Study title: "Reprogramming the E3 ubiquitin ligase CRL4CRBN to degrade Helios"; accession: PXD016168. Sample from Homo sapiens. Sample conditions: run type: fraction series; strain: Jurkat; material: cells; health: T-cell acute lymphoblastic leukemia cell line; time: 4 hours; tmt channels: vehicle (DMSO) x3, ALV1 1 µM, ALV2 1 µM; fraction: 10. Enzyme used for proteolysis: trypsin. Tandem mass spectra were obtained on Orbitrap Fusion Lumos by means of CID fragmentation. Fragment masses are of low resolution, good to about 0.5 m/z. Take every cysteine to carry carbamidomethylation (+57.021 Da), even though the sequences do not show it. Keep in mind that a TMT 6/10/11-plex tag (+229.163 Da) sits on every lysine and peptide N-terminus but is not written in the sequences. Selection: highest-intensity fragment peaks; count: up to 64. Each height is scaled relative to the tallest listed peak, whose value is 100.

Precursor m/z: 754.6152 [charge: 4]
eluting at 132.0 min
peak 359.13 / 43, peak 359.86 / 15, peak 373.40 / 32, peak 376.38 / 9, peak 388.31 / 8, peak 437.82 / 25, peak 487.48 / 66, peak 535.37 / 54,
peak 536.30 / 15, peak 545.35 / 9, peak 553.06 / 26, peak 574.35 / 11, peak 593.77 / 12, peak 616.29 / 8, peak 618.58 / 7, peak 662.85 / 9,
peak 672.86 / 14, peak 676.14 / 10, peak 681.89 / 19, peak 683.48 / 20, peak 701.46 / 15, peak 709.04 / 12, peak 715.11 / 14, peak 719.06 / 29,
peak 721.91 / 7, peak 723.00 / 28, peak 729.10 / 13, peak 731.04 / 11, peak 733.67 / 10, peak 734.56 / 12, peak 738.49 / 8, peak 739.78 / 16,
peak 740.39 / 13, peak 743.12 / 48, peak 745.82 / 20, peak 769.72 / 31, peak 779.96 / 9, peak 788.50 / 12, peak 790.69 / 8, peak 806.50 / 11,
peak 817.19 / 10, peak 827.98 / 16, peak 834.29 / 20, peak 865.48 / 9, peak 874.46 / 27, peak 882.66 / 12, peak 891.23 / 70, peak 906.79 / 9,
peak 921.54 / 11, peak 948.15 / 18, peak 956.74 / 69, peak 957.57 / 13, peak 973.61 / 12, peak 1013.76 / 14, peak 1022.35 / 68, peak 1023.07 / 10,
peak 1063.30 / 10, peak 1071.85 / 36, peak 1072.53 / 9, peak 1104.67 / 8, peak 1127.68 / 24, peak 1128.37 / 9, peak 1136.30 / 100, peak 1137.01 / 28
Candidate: SAM(ox)PIEVMMNETAQQNMENHPVIR
Confidence in the match: 90%
Molecular formula: C122[13C]4H208N35[15N]O41S4
Calculated monoisotopic mass: 3014.4285 Da
Error: +1.1 ppm
Bonds covered: 11 of 23
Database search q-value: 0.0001
Neutral mass: 3014.432 Da
Order not shown by the fragments: S1-A2, P4-I5, Q14-R24
What each peak is: b5++ = 373.40, b2 = 388.31, b7++ = 487.48, b3 = 535.37, b3 isotope = 536.30, b9++ = 618.58, y11++ = 683.48, y12++ = 719.06, y13++ = 769.72, b12++ = 790.69, b13-H2O++ = 817.19, y14++ = 834.29, b6 = 874.46, y15++ = 891.23, y16++ = 956.74, b7 = 973.61, y17++ = 1022.35, y18++ = 1071.85, b8 = 1104.67, y19++ = 1136.30